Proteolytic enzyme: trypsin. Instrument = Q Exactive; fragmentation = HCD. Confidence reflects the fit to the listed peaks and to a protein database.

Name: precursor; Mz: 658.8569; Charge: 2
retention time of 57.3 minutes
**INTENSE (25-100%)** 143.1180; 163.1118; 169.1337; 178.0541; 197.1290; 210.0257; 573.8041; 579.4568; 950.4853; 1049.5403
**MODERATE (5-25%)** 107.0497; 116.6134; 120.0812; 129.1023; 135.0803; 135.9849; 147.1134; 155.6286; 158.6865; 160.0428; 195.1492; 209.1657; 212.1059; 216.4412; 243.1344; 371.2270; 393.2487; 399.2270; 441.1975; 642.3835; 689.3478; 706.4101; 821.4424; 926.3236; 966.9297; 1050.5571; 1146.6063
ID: GIPVEDALEFVK
Confidence: 99%
Monoisotopic mass: 1315.7024 Da | Matched intensity: 32% | Cleavages seen: 7 of 11 | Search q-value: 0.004 | Observed mass: 1315.699 Da | Residues whose order the peaks leave open: G1-I2, A7-E9, F10-V11
Ion assignments:
m/z 120.0812: Imm-F
m/z 129.1023: y1-18
m/z 143.1180: a2
m/z 147.1134: y1
m/z 393.2487: y3
m/z 441.1975: internal PVED
m/z 573.8041: y10(2+)
m/z 706.4101: y6
m/z 821.4424: y7
m/z 950.4853: y8
m/z 1049.5403: y9
m/z 1146.6063: y10